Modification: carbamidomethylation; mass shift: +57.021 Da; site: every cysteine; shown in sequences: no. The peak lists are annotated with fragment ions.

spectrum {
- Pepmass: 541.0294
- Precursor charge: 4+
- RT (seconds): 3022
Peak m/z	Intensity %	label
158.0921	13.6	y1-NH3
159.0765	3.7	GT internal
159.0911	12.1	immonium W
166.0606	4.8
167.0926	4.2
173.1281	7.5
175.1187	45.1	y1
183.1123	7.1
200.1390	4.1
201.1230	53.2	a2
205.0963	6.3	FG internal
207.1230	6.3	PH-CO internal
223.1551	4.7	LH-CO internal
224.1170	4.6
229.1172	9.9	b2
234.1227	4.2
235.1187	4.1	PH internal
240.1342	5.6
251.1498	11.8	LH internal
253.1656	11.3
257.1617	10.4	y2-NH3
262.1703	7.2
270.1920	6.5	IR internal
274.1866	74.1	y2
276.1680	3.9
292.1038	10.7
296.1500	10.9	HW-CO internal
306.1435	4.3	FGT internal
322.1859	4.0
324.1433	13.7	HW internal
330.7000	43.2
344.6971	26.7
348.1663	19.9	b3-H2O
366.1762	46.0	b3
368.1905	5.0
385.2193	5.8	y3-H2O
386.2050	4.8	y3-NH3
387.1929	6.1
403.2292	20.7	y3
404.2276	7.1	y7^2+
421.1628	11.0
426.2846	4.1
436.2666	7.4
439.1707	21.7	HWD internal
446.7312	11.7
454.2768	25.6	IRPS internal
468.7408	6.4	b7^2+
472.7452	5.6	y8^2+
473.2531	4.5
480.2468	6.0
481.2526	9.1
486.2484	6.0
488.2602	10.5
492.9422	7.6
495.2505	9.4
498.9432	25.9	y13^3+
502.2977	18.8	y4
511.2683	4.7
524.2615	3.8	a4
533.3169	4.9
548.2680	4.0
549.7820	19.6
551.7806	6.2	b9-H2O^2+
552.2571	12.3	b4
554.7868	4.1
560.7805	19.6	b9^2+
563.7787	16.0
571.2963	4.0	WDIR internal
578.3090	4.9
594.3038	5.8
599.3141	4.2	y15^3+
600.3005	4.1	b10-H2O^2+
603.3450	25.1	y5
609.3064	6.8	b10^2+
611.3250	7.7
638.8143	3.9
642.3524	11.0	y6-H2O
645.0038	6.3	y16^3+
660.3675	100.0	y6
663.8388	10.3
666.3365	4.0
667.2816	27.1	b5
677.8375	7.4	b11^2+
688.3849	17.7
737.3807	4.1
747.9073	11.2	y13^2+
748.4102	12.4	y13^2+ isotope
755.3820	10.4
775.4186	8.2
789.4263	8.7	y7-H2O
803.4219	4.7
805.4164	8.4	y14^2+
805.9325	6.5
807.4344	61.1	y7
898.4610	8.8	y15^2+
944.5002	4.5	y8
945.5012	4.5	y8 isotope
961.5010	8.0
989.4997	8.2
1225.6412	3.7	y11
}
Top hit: DLHWDIRPSPHFGTVEVR
Confidence: firm, 99%
Modifications: none
Formula: C98H145N29O27
Precursor mass error: +0.9 ppm
Matched intensity: 68%
Bond coverage: 14 of 17
Protein match: Putative glutamate--cysteine ligase 2 (ybdK, Q8XBX1)
Location: 222-239
Protein's organism: Escherichia coli
Neutral mass: 2160.088 Da

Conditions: The sample is from Escherichia coli. Digestion: trypsin. The peptide ions were fragmented by HCD; the mass spectrometer was Q Exactive.